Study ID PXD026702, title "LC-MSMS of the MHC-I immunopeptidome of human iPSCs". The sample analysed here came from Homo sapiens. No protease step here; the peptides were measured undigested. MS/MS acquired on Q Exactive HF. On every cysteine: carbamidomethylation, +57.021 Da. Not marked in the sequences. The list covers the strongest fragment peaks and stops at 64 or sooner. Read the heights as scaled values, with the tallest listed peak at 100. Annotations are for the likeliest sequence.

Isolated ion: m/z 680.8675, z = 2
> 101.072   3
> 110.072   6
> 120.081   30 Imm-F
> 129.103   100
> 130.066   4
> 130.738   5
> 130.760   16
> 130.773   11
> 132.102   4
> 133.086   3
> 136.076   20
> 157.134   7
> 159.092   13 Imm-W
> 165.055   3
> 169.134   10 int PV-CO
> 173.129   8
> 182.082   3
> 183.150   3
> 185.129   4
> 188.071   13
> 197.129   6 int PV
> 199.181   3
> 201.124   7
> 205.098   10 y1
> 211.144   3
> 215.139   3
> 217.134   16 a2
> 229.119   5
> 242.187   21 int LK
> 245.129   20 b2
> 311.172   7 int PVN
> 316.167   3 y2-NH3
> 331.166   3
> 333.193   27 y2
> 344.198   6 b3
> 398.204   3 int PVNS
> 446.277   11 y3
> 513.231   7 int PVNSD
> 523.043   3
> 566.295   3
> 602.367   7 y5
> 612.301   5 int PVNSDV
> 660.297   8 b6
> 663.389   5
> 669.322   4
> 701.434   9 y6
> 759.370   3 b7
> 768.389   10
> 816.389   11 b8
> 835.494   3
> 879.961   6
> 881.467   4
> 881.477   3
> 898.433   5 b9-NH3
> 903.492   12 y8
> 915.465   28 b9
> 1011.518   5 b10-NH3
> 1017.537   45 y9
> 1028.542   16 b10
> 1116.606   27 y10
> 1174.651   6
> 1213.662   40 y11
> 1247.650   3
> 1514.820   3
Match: FPVNSDVGVLKW [0.99]
PTMs: none
Formula: C65H97N15O17
Mass error: +1.3 ppm
Bonds covered: 10 of 11
Protein match: Coatomer subunit delta (ARCN1, P48444)
Position in protein: 353-364
Stretches of unproven order: S5-D6